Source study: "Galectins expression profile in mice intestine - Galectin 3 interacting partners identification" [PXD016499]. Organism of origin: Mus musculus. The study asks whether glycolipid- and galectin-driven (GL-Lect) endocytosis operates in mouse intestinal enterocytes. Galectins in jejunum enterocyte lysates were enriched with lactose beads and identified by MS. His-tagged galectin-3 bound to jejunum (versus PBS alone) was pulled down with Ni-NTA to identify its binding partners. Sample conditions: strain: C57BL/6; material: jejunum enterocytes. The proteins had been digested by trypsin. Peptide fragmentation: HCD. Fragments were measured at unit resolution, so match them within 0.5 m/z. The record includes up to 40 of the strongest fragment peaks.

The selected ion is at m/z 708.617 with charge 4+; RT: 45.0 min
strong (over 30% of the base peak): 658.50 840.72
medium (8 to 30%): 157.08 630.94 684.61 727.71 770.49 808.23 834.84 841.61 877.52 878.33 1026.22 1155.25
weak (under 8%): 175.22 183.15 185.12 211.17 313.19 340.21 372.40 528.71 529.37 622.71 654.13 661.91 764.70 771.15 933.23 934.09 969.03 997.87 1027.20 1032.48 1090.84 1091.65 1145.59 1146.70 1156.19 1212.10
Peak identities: 175.22 (y1) | 372.40 (y5(2+)) | 661.91 (y11(2+)) | 933.23 (y16(2+)) | 997.87 (y17(2+)) | 1026.22 (y18(2+)) | 684.61 (y18(3+)) | 1090.84 (y19(2+)) | 727.71 (y19(3+)) | 1155.25 (y20(2+)) | 770.49 (y20(3+)) | 808.23 (y21(3+)) | 185.12 (b2) | 313.19 (b3) | 658.50 (b19(3+)) | 157.08 (a2 or y1-H2O) | 834.84 (y22-H2O(3+) or y22-NH3(3+)) | 877.52 (y23-H2O(3+) or y23-NH3(3+))
Possible identities:
1. ALQPLEEGEGEEKVAHQAGDRWLIR: high
Modifications: none
Chemical formula: C123H195N37O40
Monoisotopic mass: 2830.4362 Da
Intensity explained: 46%
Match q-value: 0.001
Observed mass: 2830.439 Da
Order not shown by the fragments: A1-L2, G10-V14, A15-G19, R21-I24